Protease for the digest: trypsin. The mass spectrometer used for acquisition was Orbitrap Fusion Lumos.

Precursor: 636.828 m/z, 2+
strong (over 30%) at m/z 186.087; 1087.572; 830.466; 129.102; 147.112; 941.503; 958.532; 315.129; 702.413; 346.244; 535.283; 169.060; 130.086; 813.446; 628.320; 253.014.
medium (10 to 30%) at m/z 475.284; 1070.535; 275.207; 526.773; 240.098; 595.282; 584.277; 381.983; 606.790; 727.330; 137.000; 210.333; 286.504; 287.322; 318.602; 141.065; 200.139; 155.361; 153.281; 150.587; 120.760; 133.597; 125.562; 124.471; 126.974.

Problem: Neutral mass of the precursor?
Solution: With 1.00728 as the proton mass, (m/z − 1.00728) × 2 = 1271.641 Da.

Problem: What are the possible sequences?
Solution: ANEQQNLEAKK (very high, 99%)

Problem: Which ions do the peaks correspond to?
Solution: 129.102: y1-H2O, 130.086: y1-NH3, 147.112: y1, 169.060: b2-NH3, 186.087: b2, 200.139: int AK, 275.207: y2, 315.129: b3, 346.244: y3, 475.284: y4, 535.283: y9-H2O++, 628.320: precursor-NH3++, 702.413: y6, 813.446: y7-NH3, 830.466: y7, 941.503: y8-NH3, 958.532: y8, 1070.535: y9-NH3, 1087.572: y9

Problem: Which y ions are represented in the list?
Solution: y1, y2, y3, y4, y6, y7, y8 and y9.

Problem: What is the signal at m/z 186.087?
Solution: The ion at m/z 186.087 is b2, corresponding to the first 2 residues (AN), charge 1+.